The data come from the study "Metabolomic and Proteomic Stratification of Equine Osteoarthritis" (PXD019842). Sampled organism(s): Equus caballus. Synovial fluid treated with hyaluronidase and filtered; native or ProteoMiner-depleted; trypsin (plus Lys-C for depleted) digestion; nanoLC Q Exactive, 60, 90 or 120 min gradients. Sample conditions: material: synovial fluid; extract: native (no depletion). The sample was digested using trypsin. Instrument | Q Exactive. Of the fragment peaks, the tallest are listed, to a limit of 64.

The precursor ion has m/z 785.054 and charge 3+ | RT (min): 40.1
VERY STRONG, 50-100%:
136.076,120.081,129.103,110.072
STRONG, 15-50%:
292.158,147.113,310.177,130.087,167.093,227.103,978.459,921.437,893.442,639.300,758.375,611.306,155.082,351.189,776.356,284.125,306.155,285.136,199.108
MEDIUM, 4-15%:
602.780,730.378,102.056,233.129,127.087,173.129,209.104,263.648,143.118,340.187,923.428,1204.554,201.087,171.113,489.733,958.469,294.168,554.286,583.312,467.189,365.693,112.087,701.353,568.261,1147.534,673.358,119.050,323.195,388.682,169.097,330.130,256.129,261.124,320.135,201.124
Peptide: (+57.02)-RHPYFYGPELLFHAEEYK
Match confidence: 0.50
Also possible: RH(+57.02)PYFYGPELLFHAEEYK (prob. 0.25); anything else (prob. 0.25)
The peaks do not settle the modification site.
Measured neutral mass: 2352.140 Da
Peak labels, taking the likeliest candidate:
- immonium Y, 136.076
- immonium F, 120.081
- y1-H2O, 129.103
- immonium H, 110.072
- y1, 147.113
- y2, 310.177
- y1-NH3, 130.087
- b2-H2O++, 167.093
- int. PE, 227.103
- b7, 978.459
- b6, 921.437
- b14++, 893.442
- y5, 639.300
- b5, 758.375
- b4, 611.306
- int. GP, 155.082
- b2, 351.189
- y6, 776.356
- int. GPE, 284.125
- b4++, 306.155
- int. FH, 285.136
- int. PE-CO, 199.108
- b9++, 602.780
- a5, 730.378
- immonium E, 102.056
- int. PY-CO, 233.129
- int. GP-CO, 127.087
- int. HA, 209.104
- int. PEL, 340.187
- y7, 923.428
- b9, 1204.554
- int. AE, 201.087
- b7++, 489.733
- a4, 583.312
- int. HAEE, 467.189
- immonium R-NH3, 112.087
- y4, 568.261
- a2, 323.195
- y6++, 388.682
- int. AEE, 330.130
- int. PY, 261.124